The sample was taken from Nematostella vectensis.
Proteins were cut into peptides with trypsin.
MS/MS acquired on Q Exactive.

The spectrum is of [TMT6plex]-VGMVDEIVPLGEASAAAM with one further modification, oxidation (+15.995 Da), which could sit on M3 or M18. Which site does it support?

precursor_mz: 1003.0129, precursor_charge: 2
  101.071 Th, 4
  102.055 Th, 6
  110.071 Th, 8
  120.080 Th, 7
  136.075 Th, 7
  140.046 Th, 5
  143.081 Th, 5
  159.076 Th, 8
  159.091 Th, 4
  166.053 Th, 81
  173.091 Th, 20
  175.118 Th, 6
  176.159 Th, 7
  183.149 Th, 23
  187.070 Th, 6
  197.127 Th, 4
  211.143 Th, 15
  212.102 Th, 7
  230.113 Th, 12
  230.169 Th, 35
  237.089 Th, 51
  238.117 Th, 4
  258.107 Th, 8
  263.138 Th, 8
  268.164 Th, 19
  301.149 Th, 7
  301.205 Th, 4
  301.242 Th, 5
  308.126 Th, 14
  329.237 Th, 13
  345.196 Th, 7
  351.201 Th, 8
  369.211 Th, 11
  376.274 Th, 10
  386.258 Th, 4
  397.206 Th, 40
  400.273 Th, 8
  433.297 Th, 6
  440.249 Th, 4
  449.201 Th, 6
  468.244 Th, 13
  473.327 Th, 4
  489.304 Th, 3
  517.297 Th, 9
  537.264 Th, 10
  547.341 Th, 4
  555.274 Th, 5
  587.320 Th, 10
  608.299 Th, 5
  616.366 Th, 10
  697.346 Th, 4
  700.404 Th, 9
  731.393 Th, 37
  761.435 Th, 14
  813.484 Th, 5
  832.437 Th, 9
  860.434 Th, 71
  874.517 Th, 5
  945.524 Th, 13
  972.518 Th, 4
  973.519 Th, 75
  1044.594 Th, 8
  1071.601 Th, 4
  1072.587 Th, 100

M18 is the modified position, so the peptide reads [TMT6plex]-VGMVDEIVPLGEASAAAM[Oxidation]. Agreement with y1 at 166.053, b7 at 973.519 and b8 at 1072.587 is found for M18 but not for M3.

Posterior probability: 0.99
Labelled peaks: 102.055 is Imm-E, 143.081 is AA internal, 159.076 is AS internal, 166.053 is y1, 173.091 is y2-CH4SO, 183.149 is PL-CO internal, 187.070 is GE internal, 197.127 is VP internal, 211.143 is PL internal, 212.102 is ASA-H2O internal, 230.113 is ASA internal, 230.169 is whole tag, 237.089 is y2, 258.107 is GEA internal, 268.164 is PLG internal, 301.149 is ASAA internal, 301.242 is a1, 308.126 is y3, 329.237 is b1, 386.258 is b2, 397.206 is PLGE internal, 468.244 is PLGEA internal, 489.304 is a3, 517.297 is b3, 555.274 is PLGEAS internal, 616.366 is b4, 731.393 is b5, 832.437 is a6, 860.434 is b6, 945.524 is a7, 973.519 is b7, 1044.594 is a8, 1072.587 is b8